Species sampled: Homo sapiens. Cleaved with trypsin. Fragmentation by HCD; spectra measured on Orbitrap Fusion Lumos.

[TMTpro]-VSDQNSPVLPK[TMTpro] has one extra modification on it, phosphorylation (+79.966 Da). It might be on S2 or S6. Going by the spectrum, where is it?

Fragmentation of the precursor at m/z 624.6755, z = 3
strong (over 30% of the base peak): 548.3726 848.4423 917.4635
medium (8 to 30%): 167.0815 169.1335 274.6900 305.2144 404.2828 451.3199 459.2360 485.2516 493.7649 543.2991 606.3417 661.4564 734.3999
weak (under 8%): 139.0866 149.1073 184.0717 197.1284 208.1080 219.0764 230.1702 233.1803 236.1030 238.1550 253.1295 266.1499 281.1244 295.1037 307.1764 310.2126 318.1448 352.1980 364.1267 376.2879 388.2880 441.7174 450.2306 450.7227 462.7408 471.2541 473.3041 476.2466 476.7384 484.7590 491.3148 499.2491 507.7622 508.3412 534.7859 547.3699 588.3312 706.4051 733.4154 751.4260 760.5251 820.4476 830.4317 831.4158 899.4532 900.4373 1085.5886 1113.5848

The site is S6: [TMTpro]-VSDQNS[Phospho]PVLPK[TMTpro]. b3 at 606.3417, b4 at 734.3999 and b5 at 848.4423 can be matched with the modification on S6, but not with it on S2.

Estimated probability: 99%
Peak assignments: 451.3199 is y1 +K[TMTpro] | 548.3726 is y2 +P | 274.6900 is y2 2+ | 661.4564 is y3 +L | 760.5251 is y4 +V | 404.2828 is b1 +[TMTpro]-V | 491.3148 is b2 +S | 606.3417 is b3 +D | 734.3999 is b4 +Q | 848.4423 is b5 +N | 473.3041 is b2-H2O | 588.3312 is b3-H2O | 830.4317 is b5-H2O | 831.4158 is b5-NH3 | 917.4635 is b6-H3PO4 | 1113.5848 is b8-H3PO4 | 376.2879 is a1 | 706.4051 is a4 | 820.4476 is a5 | 169.1335 is internal-PV-CO | 197.1284 is internal-PV | 310.2126 is internal-PVL | 364.1267 is internal-S[Phospho]PV | 305.2144 is intact tag